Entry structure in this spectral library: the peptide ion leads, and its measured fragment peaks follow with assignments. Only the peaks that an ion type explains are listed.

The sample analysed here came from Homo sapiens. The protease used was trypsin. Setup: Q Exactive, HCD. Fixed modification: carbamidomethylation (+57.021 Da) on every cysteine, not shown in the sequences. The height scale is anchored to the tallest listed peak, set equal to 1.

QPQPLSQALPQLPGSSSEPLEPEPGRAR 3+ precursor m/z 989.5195
BEGIN PEAKS
m/z 208.108 (I 0.36) (b2-H2O)
m/z 209.092 (I 0.07) (b2-NH3)
m/z 211.144 (I 0.06) (int(PL))
m/z 226.119 (I 0.16) (b2)
m/z 278.670 (I 0.17) (y5(2+))
m/z 280.165 (I 0.02) (int(PLS-H2O))
m/z 287.135 (I 0.05) (int(SQA))
m/z 298.176 (I 0.06) (int(PLS))
m/z 336.167 (I 0.09) (b3-H2O)
m/z 337.151 (I 0.51) (b3-NH3)
m/z 339.203 (I 0.09) (int(QPL))
m/z 354.178 (I 0.13) (b3)
m/z 391.717 (I 0.24) (y7(2+))
m/z 426.235 (I 0.06) (int(QPLS))
m/z 434.203 (I 0.14) (b4-NH3)
m/z 497.275 (I 0.08) (int(PLSQA))
m/z 539.307 (I 0.04) (y5-NH3)
m/z 545.225 (I 0.02) (int(PGSSSE))
m/z 547.290 (I 0.19) (b5-NH3)
m/z 556.333 (I 0.16) (y5)
m/z 561.307 (I 0.18) (y10(2+))
m/z 610.356 (I 0.06) (int(PLSQAL))
m/z 634.317 (I 0.07) (b6-NH3)
m/z 712.862 (I 0.02) (y13(2+))
m/z 765.400 (I 0.05) (y7-NH3)
m/z 782.427 (I 0.19) (y7)
m/z 824.906 (I 0.02) (y16-NH3(2+))
m/z 832.426 (I 0.02) (b8-H2O)
m/z 833.416 (I 0.65) (y16(2+))
m/z 871.789 (I 0.07) (y25(3+))
m/z 889.958 (I 0.06) (y17(2+))
m/z 890.463 (I 0.08) (y17(2+) iso1)
m/z 945.515 (I 0.11) (b9-H2O)
m/z 983.511 (I 0.89) (precursor-H2O(3+))
m/z 994.011 (I 0.06) (y19-NH3(2+))
m/z 1002.514 (I 1.00) (y19(2+))
m/z 1050.548 (I 0.02) (y20-NH3(2+))
m/z 1059.057 (I 0.22) (y20(2+))
m/z 1086.048 (I 0.02) (y21-NH3(2+))
m/z 1094.576 (I 0.34) (y21(2+))
m/z 1121.601 (I 0.10) (y10)
m/z 1149.588 (I 0.02) (y22-H2O(2+))
m/z 1150.090 (I 0.10) (y22-NH3(2+))
m/z 1158.610 (I 0.24) (y22(2+))
m/z 1170.615 (I 0.05) (b11-H2O)
m/z 1193.595 (I 0.05) (y23-NH3(2+))
m/z 1202.124 (I 0.56) (y23(2+))
m/z 1258.666 (I 0.09) (y24(2+))
m/z 1283.706 (I 0.05) (b12-H2O)
m/z 1298.686 (I 0.04) (y25-NH3(2+))
m/z 1307.183 (I 0.55) (y25(2+))
m/z 1362.709 (I 0.14) (y26-NH3(2+))
m/z 1371.213 (I 0.22) (y26(2+))
m/z 1648.796 (I 0.05) (y16-NH3)
m/z 1665.828 (I 0.07) (y16)
m/z 1827.925 (I 0.04) (b18-H2O)
m/z 1828.897 (I 0.04) (b18-NH3)
m/z 2168.110 (I 0.02) (b21-NH3)
END PEAKS
Estimated probability: 99%